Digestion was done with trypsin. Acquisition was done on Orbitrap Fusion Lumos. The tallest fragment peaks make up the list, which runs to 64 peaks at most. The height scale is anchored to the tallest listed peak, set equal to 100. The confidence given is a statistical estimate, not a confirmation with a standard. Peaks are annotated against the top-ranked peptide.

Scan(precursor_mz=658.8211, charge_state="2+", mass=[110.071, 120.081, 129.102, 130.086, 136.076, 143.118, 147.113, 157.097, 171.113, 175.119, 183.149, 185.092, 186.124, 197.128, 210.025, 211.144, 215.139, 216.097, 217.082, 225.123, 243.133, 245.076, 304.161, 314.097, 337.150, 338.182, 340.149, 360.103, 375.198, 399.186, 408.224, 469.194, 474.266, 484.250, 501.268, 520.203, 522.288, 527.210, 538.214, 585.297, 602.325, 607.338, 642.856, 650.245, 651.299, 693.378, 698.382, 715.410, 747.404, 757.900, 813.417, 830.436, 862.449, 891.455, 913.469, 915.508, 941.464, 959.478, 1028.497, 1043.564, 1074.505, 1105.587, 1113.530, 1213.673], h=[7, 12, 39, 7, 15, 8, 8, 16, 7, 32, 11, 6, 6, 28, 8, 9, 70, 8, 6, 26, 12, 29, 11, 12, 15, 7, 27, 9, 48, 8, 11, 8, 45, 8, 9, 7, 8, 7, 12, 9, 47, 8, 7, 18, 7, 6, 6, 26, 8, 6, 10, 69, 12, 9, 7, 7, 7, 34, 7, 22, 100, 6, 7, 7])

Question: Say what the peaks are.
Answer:
175.119 y1+
304.161 y2+
375.198 y3+
474.266 y4+
602.325 y5+
715.410 y6+
830.436 y7+
959.478 y8+
1074.505 y9+
243.133 b2+
585.297 y5-NH3+
698.382 y6-NH3+
941.464 y8-H2O+
225.123 b2-H2O+
340.149 b3-H2O+
469.194 b4-H2O+
215.139 a2+
143.118 internal VA-CO
171.113 internal VA
217.082 internal DE-CO
245.076 internal DE
360.103 internal DES(fo)

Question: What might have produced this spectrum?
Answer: ELDES(fo)LQVAER
Assignment confidence: 0.90
Alternative assignments: n/a

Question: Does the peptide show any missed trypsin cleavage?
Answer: No missed sites.

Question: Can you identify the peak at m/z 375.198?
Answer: The ion y3+ gives the peak at m/z 375.198; it corresponds to the last 3 residues (AER), charge 1+.

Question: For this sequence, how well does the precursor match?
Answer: Expected m/z 658.8201; deviation +1.6 ppm.

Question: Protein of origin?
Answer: Clusterin (CLU, P10909), residues 326 to 336.